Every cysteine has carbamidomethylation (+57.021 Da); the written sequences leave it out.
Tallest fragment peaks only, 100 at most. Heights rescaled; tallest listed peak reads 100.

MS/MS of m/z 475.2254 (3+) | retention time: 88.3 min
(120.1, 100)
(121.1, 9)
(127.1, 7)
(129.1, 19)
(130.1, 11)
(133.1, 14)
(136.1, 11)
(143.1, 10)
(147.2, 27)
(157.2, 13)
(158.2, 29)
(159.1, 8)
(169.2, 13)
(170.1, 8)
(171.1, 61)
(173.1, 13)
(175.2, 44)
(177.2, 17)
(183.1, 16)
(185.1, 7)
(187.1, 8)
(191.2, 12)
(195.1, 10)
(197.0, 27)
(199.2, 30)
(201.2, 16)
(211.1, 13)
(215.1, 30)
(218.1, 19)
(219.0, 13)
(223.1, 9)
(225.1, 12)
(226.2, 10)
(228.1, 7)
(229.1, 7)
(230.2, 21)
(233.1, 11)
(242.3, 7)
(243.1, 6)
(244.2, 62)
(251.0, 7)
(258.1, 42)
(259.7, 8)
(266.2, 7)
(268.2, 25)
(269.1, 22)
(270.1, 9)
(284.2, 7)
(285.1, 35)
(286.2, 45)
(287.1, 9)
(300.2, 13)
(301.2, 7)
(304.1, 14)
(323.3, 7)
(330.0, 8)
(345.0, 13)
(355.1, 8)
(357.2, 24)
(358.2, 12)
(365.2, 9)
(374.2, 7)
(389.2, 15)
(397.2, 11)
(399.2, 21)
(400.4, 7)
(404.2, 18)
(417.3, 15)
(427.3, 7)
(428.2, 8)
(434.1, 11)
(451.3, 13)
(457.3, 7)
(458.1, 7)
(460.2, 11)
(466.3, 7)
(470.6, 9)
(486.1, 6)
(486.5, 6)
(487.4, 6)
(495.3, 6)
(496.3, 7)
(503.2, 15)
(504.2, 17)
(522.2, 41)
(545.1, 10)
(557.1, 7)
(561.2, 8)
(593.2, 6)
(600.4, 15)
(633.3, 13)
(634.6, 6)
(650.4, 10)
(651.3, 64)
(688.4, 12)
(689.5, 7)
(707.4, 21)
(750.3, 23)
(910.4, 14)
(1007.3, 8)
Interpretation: VVSMPCVEAFER (0.99)
Chemical formula: C61H98N16O19S2; Explained intensity: 35%; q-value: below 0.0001; Measured neutral mass: 1422.654 Da
Annotation:
imm(F)	120.1
a2	171.1
y1	175.2
b2	199.2
b3-H2O	268.2
b3	286.2
y2	304.1
b4-H2O	399.2
b4-H2O iso1	400.4
b4	417.3
y3	451.3
b9++	487.4
y8-H2O++	495.3
b5-H2O	496.3
y8++ or y4-H2O	504.2
y4	522.2
y5-H2O	633.3
y5	651.3
y6	750.3
y7	910.4

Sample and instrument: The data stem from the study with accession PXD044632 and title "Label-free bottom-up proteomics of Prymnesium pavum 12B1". The biological material was derived from Prymnesium parvum. Sample conditions: strain: 12B1; material: lyophilized cell pellet; extract: tryptic peptides (urea/SDS lysate). The protease used was trypsin. Instrument: Orbitrap Fusion (fragmentation by HCD). The fragment scans are low resolution (about ±0.5 m/z).